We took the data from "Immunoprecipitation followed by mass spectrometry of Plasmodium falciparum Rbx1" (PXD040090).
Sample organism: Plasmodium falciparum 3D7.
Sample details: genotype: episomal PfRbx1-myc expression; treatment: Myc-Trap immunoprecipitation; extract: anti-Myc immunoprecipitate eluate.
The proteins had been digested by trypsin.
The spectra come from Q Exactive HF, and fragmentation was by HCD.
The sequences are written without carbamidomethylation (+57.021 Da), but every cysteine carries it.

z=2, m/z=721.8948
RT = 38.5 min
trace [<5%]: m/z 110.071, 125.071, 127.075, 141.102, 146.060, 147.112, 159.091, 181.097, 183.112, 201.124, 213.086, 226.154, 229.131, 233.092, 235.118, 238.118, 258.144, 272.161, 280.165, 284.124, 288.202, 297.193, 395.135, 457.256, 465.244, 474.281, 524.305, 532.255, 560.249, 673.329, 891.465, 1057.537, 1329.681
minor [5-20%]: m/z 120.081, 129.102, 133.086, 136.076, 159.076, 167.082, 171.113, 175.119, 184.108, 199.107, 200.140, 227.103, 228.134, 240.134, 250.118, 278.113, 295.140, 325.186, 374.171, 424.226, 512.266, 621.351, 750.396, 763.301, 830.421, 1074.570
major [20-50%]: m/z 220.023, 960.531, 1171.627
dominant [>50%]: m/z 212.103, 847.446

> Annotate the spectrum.
imm F 120.081, int(GT) 159.076, imm W 159.091, b2 171.113, y1 175.119, int(TP-H2O) 181.097, int(PN-CO) 184.108, int(TP) 199.107, int(NL-CO) 200.140, int(PN) 212.103, int(PE) 227.103, int(NL) 228.134, b3 272.161, y2 288.202, int(PNL) 325.186, int(PEF) 374.171, y6^2 424.226, y3-NH3 457.256, b5-H2O 465.244, y3 474.281, int(PEFW) 560.249, y4 621.351, y5 750.396, y6-NH3 830.421, y6 847.446, y7 960.531, y8-NH3 1057.537, y8 1074.570, y9 1171.627, y11 1329.681

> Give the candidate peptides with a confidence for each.
IGTPNLPEFWLR
Est. probability: 99%
Next best: none close

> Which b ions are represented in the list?
b2 and b3.

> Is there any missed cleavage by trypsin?
No missed cleavages.

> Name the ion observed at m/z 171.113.
The identity of the m/z 171.113 peak is b2: the first 2 residues (IG), charge 1+.

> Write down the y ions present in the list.
y1, y2, y3, y4, y5, y6, y7, y8, y9 and y11.